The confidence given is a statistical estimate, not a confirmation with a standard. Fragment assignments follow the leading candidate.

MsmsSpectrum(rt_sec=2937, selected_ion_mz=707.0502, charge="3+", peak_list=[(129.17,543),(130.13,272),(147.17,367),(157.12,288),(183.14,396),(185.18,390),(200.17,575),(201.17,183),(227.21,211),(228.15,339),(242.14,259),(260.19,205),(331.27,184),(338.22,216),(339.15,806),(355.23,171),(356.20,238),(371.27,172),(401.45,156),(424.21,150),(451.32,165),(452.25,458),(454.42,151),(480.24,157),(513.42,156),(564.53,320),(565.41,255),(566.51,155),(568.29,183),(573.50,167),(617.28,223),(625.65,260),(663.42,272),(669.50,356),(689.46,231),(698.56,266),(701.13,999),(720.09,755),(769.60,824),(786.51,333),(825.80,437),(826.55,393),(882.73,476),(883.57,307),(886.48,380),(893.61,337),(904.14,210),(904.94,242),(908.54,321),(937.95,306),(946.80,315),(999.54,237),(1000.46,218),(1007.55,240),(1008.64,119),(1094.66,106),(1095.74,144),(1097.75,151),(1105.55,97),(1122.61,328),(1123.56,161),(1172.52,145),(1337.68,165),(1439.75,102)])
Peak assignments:
y1: 147.17
y2: 260.19
y7: 908.54
y8: 1007.55
y9: 1122.61
y11: 1337.68
y11(2+): 669.50
y12(2+): 720.09
y13(2+): 769.60
y13(3+): 513.42
y14(2+): 825.80
y15(2+): 882.73
y16(2+): 946.80
b2: 228.15
b3: 356.20
y1-H2O: 129.17
y2-H2O: 242.14
y3-NH3: 371.27
y9-NH3: 1105.55
b3-H2O: 338.22
b4-H2O: 451.32
b4-NH3: 452.25
b6-H2O: 663.42
b10-H2O: 1094.66
a2: 200.17
parent-H2O(3+): 701.13
y8 13C: 1008.64
y9 13C: 1123.56
Candidate: QVQLLVTSQDVDNYKQIK
Conf.: 99%
PTMs: none | Matched intensity: 52% | Cleavages seen: 11 of 17 | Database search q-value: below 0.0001 | Taxon: Mus musculus | Neutral mass: 2118.129 Da | Stretches of unproven order: Q1-V2, S8-Q9, D12-Q16

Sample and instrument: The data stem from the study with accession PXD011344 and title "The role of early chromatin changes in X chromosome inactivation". The sample was sourced from Mus musculus. Recorded for this sample: strain: TX1072 female embryonic stem cell line or derived clone; material: embryonic stem cell nuclear extract; extract: anti-FLAG immunoprecipitation, on-bead digest. Proteolysis: trypsin. MS2 spectra: HCD, acquired on Orbitrap Fusion. Fragment tolerance: 0.5 m/z.